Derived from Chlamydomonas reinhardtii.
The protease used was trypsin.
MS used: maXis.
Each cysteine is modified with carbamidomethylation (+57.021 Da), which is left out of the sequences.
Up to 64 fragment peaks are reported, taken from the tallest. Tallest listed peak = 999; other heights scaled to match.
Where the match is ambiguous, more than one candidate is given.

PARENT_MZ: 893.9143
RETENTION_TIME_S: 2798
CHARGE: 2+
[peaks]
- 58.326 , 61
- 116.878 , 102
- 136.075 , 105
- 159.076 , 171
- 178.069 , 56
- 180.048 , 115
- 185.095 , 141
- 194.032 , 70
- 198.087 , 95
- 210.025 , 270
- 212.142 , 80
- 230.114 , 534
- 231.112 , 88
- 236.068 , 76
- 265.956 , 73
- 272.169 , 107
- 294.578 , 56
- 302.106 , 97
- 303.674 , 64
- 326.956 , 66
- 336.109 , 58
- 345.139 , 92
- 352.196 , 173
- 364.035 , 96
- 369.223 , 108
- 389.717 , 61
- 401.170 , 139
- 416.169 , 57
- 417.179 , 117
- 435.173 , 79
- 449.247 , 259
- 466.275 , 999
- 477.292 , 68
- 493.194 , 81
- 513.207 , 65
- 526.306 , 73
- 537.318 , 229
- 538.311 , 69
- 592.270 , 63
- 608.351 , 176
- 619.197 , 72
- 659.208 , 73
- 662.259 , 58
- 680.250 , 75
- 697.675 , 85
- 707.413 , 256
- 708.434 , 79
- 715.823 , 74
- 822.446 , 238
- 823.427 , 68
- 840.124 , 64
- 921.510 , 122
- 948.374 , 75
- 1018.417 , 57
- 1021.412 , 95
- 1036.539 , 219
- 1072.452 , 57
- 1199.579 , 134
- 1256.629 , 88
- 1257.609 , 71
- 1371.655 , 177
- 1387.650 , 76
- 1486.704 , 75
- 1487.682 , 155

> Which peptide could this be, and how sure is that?
SAAADDGYDVDVAAPPPR 0.99

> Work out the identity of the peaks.
y4+ at 466.275, b3+ at 230.114, y4-NH3+ at 449.247, y7+ at 707.413, y8+ at 822.446, y5+ at 537.318, y10+ at 1036.539, y13+ at 1371.655, y6+ at 608.351, y3-NH3+ at 352.196, b2+ at 159.076, y9+ at 921.510, y3+ at 369.223, y2+ at 272.169, Y immonium at 136.075, y12+ at 1256.629, int. YDVD at 493.194, y14+ at 1486.704

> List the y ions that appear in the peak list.
y2, y3, y4, y5, y6, y7, y8, y9, y10, y12, y13 and y14.

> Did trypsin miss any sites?
The peptide contains none.

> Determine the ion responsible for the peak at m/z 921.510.
Ion: y9+. m/z: 921.510. Corresponds to the last 9 residues (VDVAAPPPR), charge 1+.

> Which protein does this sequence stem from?
GYF domain-containing protein (CHLRE_17g738850v5, A0A2K3CRK8), residues 437 to 454.